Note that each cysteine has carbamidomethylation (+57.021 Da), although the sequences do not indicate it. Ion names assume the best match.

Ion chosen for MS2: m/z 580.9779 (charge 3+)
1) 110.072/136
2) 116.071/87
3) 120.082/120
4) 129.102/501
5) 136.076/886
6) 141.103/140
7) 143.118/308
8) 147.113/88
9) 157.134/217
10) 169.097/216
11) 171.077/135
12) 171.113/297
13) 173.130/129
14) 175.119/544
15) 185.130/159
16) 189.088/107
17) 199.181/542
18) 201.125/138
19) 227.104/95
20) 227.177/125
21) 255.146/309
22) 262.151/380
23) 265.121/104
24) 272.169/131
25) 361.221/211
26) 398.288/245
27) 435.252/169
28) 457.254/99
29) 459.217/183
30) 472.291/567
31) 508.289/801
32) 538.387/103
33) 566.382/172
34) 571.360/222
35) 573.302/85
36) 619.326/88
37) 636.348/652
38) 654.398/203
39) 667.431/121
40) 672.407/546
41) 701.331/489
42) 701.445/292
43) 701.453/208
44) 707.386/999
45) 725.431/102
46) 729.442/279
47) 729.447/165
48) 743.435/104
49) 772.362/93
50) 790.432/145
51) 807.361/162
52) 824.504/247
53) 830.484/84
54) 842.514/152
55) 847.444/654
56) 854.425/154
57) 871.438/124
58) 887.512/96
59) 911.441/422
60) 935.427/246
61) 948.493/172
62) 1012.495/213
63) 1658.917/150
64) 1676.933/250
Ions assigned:
Imm-F: 120.08
Imm-Y: 136.08
y1: 175.12
y2: 262.15
y3: 361.22
b3: 398.29
b8-H2O^2: 435.25
y4: 508.29
a5: 538.39
b5: 566.38
y5-NH3: 619.33
y5: 636.35
a6: 701.45
y6: 707.39
b6: 729.44
b7: 830.48
y8-CH4SO: 847.44
y7: 854.43
b8: 887.51
y8: 911.44
y9-CH4SO: 948.49
y9: 1012.50
Proposed sequence: RKLPAYTGM(+15.99)AQFVSR (prob. 0.99)
Molecular formula: C77H125N23O21S; Calculated mass: 1739.9141 Da; Error: -1.3 ppm

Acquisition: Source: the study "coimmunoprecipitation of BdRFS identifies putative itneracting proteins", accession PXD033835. The biological material was derived from Brachypodium distachyon. The study looks for proteins that interact with the Brachypodium distachyon Regulator of Stress and Flowering protein (BdRFS) in healthy leaf tissue. An N-terminally His-SUMO-tagged BdRFS, truncated by its first 45 residues to make it soluble, was used as bait for co-immunoprecipitation, and the eluted proteins were identified by LC-MS/MS. Conditions of this sample: material: leaf; health: healthy; extract: co-immunoprecipitation eluate, in-gel trypsin digest. Cleaved with trypsin. Run on Q Exactive HF. Where isotope peaks gave a fragment's charge, it was converted to its singly charged m/z.